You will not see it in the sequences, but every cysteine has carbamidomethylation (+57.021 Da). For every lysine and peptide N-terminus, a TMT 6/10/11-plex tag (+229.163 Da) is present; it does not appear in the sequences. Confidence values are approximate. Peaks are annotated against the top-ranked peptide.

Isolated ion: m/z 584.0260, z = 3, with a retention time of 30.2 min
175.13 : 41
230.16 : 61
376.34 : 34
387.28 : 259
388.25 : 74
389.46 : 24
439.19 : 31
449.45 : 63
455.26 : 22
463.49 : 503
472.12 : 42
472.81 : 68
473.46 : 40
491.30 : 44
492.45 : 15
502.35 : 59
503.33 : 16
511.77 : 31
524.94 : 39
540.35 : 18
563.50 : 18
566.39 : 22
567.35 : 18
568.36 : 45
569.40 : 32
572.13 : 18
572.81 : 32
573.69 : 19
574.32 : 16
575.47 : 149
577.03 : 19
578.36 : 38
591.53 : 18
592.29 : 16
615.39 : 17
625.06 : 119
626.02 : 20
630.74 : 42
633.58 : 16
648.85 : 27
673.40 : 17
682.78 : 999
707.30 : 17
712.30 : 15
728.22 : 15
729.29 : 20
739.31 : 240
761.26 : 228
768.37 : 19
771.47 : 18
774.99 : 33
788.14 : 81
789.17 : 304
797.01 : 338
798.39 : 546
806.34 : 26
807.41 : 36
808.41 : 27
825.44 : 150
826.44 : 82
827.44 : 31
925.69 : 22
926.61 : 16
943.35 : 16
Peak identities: 175.13: y1 | 387.28: y3 | 502.35: y4 | 825.44: y7 | 455.26: b2 | 568.36: b3 | 925.69: b4 | 463.49: b4²⁺ | 511.77: b5²⁺ | 625.06: b7²⁺ | 682.78: b8²⁺ | 739.31: b9²⁺ | 807.41: y7-H2O | 388.25: y3 iso1 | 503.33: y4 iso1 | 826.44: y7 iso1 | 926.61: b4 iso1
Leading candidate: PQLKPPEDIVR (99%)
Mods: only the fixed ones
Formula: C74[13C]8H138N18[15N]2O21
Monoisotopic mass: 1749.0554 Da
Precursor mass error: +0.4 ppm
Explained intensity: 50%
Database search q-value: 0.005
Stretches of unproven order: P1-Q2, P6-E7

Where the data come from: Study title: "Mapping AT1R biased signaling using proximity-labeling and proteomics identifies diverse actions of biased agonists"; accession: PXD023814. Origin (species): Homo sapiens. Experimental condition: material: cells (streptavidin-enriched proximity-labeled proteins); genotype: doxycycline-inducible AT1R-APEX overexpression; extract: biotin-streptavidin enrichment; method: TMT multiplexed labeling, Orbitrap. Peptides were produced with trypsin as the protease. The technique used to fragment the peptides was CID. Fragment masses are of low resolution, good to about 0.5 m/z.